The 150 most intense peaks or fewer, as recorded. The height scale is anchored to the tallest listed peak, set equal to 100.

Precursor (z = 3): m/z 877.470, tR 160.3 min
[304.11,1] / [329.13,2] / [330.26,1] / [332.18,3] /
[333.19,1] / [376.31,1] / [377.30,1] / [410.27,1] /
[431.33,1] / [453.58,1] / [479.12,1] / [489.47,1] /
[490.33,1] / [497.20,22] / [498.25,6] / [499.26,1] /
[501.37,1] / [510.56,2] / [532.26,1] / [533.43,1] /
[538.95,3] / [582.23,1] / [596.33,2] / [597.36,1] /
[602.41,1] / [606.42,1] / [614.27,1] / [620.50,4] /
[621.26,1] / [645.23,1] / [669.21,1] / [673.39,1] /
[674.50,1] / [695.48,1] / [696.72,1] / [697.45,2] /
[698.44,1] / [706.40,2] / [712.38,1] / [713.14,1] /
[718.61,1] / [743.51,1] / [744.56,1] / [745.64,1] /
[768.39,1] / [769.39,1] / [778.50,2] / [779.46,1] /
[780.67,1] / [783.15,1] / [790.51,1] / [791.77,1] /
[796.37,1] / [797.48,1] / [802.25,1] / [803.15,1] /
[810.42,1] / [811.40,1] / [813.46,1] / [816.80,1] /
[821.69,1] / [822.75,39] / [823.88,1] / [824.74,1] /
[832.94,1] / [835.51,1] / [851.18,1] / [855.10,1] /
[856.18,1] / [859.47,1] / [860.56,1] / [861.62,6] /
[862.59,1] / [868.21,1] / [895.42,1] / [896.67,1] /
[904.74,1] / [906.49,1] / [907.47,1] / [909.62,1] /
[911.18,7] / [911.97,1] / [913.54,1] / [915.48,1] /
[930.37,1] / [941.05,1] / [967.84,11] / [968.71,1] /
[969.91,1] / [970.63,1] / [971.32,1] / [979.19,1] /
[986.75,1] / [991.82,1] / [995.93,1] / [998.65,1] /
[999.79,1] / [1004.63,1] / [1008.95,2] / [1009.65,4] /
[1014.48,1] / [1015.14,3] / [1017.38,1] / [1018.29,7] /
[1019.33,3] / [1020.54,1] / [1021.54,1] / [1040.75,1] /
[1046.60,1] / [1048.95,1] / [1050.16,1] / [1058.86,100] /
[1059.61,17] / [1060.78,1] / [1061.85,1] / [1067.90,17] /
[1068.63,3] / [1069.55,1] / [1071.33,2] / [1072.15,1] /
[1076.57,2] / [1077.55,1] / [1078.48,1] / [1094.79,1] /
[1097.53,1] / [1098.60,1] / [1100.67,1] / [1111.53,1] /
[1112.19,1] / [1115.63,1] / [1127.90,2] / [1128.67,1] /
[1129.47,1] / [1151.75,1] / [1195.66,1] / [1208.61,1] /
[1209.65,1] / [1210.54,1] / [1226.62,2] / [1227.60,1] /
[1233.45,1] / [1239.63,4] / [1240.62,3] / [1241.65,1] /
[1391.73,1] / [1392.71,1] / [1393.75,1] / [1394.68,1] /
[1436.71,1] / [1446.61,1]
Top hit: [TMT6plex]-EIAEAYLGYPVTNAVITVPAYF
Reliability: 90%
Molecular formula: C123[13C]4H189N24[15N]O35; Monoisotopic mass: 2629.3882 Da; Share of listed intensity explained: 66%; Bond coverage: 7 of 21; Order not fixed by the main ion series: E1-Y9, P10-A14, P19-Y21
Identified fragments: y4 (497.20), b9 (1239.63), b9++ (620.50), b14++ (861.62), b15++ (911.18), b16++ (967.84), b17++ (1018.29), b18++ (1067.90), b21+++ (822.75), b17-H2O++ (1008.95), b18-H2O++ (1058.86), y4 isotope (498.25), b9 isotope (1240.62)

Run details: The specimen is from Homo sapiens. Experimental condition: fraction: 17. Protein cleavage by trypsin. How were the spectra acquired? On Orbitrap Fusion Lumos, using CID. MS2 resolution: low (0.5 m/z tolerance).